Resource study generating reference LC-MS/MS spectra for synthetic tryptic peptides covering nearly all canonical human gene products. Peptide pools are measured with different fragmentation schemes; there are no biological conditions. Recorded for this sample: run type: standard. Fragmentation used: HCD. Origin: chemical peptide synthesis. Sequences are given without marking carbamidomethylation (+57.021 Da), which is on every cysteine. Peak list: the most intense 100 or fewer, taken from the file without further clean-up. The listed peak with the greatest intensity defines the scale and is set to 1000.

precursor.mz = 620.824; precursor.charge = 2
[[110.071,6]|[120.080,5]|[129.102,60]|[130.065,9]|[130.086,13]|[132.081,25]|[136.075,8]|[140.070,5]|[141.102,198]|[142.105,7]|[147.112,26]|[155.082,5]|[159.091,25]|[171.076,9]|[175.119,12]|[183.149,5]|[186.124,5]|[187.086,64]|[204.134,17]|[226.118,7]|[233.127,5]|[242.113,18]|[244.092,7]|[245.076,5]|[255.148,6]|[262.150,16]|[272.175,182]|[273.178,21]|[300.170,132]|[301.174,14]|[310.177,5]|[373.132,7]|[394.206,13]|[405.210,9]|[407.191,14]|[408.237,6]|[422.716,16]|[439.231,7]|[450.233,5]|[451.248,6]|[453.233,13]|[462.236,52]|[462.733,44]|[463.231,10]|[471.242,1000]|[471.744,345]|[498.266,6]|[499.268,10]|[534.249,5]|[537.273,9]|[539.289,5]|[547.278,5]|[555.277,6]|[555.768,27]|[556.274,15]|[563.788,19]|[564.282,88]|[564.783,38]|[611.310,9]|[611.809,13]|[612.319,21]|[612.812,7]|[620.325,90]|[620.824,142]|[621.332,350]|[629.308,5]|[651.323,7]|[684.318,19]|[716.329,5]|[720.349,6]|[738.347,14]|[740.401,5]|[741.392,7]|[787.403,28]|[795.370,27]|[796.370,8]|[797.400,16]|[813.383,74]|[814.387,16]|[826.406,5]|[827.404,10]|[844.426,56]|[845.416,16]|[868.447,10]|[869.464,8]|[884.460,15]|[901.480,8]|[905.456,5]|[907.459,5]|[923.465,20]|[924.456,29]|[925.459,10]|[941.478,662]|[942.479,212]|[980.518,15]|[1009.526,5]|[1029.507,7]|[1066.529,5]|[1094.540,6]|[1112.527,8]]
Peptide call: LWPGPREGGSGK (confidence 99%)
Modifications: none; Molecular formula: C55H85N17O16; Monoisotopic mass: 1239.6360 Da; Explained intensity: 72%; Cleavages seen: 8 of 11
Peaks accounted for:
| m/z | ion |
|---|---|
| 147.112 | y1 |
| 204.134 | y2 |
| 405.210 | y5 |
| 534.249 | y6 |
| 787.403 | y8 |
| 394.206 | y8^2 |
| 844.426 | y9 |
| 422.716 | y9^2 |
| 941.478 | y10 |
| 471.242 | y10^2 |
| 564.282 | y11^2 |
| 300.170 | b2 |
| 1094.540 | b11 |
| 129.102 | y1-H2O |
| 130.086 | y1-NH3 |
| 186.124 | y2-H2O |
| 827.404 | y9-NH3 |
| 923.465 | y10-H2O |
| 924.456 | y10-NH3 |
| 462.236 | y10-H2O^2 |
| 555.277 | y11-H2O^2 |
| 555.768 | y11-NH3^2 |
| 272.175 | a2 |
| 620.824 | prec^2 |
| 155.082 | internal PG |
| 244.092 | internal EGG |
| 408.237 | internal PGPR |
| 537.273 | internal PGPRE |
| 159.091 | imm W |
| 273.178 | a2 iso1 |
| 301.174 | b2 iso1 |
| 462.733 | y10-H2O^2 iso1 |
| 463.231 | y10-H2O^2 iso2 |
| 471.744 | y10^2 iso1 |
| 556.274 | y11-NH3^2 iso1 |
| 564.783 | y11^2 iso1 |
| 925.459 | y10-NH3 iso1 |
| 942.479 | y10 iso1 |